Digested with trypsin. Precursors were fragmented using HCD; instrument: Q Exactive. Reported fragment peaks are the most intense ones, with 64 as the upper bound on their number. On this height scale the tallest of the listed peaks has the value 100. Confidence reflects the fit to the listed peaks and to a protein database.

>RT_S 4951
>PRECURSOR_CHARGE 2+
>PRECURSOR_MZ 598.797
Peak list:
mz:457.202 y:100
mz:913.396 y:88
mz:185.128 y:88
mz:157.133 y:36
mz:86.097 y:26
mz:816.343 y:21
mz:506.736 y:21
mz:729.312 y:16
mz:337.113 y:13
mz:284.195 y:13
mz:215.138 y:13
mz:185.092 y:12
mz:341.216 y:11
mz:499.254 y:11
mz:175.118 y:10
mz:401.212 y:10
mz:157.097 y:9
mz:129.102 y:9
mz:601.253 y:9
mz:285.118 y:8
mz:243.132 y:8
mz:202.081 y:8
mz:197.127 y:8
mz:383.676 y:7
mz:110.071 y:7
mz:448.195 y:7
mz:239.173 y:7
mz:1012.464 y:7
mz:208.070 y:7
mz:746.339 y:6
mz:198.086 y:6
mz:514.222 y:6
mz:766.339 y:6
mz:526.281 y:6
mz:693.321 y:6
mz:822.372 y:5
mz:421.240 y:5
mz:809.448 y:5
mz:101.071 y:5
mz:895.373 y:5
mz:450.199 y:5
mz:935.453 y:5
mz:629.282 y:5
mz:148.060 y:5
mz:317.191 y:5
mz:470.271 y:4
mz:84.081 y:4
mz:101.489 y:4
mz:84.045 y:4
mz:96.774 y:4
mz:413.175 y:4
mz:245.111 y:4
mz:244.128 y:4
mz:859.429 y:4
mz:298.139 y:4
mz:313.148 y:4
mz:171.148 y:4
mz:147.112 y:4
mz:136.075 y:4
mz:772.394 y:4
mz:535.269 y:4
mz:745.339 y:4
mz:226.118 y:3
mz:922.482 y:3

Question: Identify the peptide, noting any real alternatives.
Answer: AIVPSGASTGAHE (0.99)

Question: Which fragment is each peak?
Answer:
148.060 y1
285.118 y2
413.175 y4
514.222 y5
601.253 y6
729.312 y8
816.343 y9
913.396 y10
457.202 y10++
1012.464 y11
506.736 y11++
185.128 b2
284.195 b3
448.195 y10-H2O++
157.133 a2
157.097 internal-PS-CO
185.092 internal-PS
197.127 internal-VP
313.148 internal-PSGA
84.045 imm(E-H2O)
86.097 imm(L/I)
110.071 imm(H)

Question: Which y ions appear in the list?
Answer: y1, y2, y4, y5, y6, y8, y9, y10 and y11.

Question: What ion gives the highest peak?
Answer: What appears at m/z 457.202 is y10++, namely the last 10 residues (PSGASTGAHE), charge 2+.

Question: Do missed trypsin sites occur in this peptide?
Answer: Missed sites: 0.